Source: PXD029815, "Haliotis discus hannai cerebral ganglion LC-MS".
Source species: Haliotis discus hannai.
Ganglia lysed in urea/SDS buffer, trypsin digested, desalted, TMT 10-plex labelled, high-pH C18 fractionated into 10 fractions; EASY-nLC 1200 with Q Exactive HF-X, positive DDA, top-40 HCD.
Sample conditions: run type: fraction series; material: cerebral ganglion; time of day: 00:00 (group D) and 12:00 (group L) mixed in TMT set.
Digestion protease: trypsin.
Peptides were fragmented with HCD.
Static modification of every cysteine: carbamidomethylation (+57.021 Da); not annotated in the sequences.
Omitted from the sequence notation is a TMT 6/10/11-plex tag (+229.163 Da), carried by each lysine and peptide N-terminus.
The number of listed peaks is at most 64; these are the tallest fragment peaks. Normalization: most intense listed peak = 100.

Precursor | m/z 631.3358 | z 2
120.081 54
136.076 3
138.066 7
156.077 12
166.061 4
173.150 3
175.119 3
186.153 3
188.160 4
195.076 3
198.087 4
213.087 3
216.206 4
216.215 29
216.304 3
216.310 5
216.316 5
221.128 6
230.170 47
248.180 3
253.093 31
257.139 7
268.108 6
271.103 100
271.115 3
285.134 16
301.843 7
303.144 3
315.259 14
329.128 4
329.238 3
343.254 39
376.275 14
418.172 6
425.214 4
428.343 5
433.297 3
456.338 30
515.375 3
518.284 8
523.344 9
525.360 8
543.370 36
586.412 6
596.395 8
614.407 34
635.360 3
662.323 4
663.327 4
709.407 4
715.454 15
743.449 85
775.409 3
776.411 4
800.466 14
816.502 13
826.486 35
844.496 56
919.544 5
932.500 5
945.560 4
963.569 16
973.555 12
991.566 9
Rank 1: LLSAETFHD [0.99]
Precursor error: +1.4 ppm; Intensity explained: 76%; Bond coverage: 7 of 8; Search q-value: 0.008
Ions assigned:
y2: 271.103
b5: 743.449
b6: 844.496
imm. F: 120.081
cleaved tag: 230.170
b1: 343.254
b3: 543.370
b6-H2O: 826.486
b4: 614.407
y2-H2O: 253.093
b2: 456.338
a7: 963.569
int(FH): 285.134
a5: 715.454
a1: 315.259
a6: 816.502
b7-H2O: 973.555
b7: 991.566
b3-H2O: 525.360
b4-H2O: 596.395
int(FH-CO): 257.139
y3: 418.172
a4: 586.412
a2: 428.343
a3: 515.375